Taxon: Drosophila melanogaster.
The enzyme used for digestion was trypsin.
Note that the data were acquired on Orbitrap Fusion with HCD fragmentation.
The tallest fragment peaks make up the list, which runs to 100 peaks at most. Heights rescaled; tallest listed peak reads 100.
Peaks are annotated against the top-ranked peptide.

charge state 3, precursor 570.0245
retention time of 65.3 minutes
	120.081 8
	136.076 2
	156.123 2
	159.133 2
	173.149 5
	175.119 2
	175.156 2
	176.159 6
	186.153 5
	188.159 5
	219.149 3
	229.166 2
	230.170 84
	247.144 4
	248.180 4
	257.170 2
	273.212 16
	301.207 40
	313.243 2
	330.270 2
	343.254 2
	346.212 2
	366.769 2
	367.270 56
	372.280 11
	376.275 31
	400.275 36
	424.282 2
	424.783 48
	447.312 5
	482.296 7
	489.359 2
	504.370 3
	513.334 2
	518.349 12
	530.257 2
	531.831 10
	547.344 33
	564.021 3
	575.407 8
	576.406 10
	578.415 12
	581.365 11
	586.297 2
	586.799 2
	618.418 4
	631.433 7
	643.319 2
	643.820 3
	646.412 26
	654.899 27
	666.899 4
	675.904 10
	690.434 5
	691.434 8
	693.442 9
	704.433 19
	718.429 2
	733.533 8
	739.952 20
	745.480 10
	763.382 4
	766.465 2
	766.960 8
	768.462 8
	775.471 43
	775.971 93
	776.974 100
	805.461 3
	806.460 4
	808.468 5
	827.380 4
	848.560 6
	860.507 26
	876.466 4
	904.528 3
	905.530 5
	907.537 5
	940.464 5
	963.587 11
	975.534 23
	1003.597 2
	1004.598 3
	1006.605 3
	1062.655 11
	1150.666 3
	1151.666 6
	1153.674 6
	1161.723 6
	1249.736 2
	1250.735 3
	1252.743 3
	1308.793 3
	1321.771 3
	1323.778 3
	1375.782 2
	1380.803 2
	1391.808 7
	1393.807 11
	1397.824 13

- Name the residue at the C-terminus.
  Lysine [K].

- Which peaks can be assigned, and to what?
    120.081 imm. F
  219.149 int(VF-28)
  230.170 cleaved tag
  247.144 int(VF)
  273.212 a1
  301.207 b1
  346.212 int(VFV)
  367.270 y2(2+)
  372.280 a2
  376.275 y1
  400.275 b2
  424.783 y3(2+)
  482.296 y4(2+)
  531.831 y5(2+)
  547.344 b3
  564.021 p-18(3+)
  581.365 y6(2+)
  618.418 a4
  646.412 b4
  654.899 y7(2+)
  666.899 b8(2+)
  704.433 y8(2+)
  733.533 y2
  745.480 b5
  848.560 y3
  860.507 b6
  963.587 y4
  975.534 b7
  1062.655 y5
  1161.723 y6
  1308.793 y7

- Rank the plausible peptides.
  [TMT6plex]-AVFVVDDK[TMT6plex]K[TMT6plex] 99%

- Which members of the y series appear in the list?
  y1, y2, y3, y4, y5, y6, y7 and y8.